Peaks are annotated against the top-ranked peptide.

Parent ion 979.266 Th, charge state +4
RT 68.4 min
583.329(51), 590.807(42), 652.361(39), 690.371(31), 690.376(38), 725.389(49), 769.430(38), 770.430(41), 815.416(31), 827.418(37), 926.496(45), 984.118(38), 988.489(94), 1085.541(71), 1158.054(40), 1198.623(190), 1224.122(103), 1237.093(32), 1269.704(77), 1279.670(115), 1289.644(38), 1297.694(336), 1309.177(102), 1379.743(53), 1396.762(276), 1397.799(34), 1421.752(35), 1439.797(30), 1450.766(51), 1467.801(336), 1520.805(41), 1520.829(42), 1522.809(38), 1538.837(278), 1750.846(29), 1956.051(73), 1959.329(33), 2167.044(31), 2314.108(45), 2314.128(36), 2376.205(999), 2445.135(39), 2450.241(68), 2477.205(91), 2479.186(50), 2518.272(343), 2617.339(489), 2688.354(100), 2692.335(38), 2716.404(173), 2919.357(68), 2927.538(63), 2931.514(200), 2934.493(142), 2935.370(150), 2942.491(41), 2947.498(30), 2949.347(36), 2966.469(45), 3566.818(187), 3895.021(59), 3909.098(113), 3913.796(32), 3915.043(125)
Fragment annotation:
y20+: 2376.205
y21++ +A: 1224.122
y22+ +A: 2518.272
y23+ +V: 2617.339
y23++: 1309.177
y24+ +V: 2716.404
b9+: 988.489
b10+ +P: 1085.541
b11+ +L: 1198.623
b12+ +V: 1297.694
b13+ +V: 1396.762
b14+ +A: 1467.801
b15+ +A: 1538.837
b11-H2O++: 590.807
b13-NH3+: 1379.743
b13-NH3++: 690.371
b14-NH3+: 1450.766
b15-H2O+: 1520.829
a12+: 1269.704
a14+: 1439.797
Matches: {"QNGKVEFNAPLVVAAPTYNIIDELKAEGDWELLEK": "60%", "something unlisted": "40%"}
Precursor neutral mass: 3913.035 Da

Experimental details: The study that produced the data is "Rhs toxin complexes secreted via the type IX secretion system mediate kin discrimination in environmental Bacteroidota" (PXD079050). The sample material stems from Chryseobacterium nematophagum. Proteins were digested with trypsin. Note that the instrument was timsTOF HT.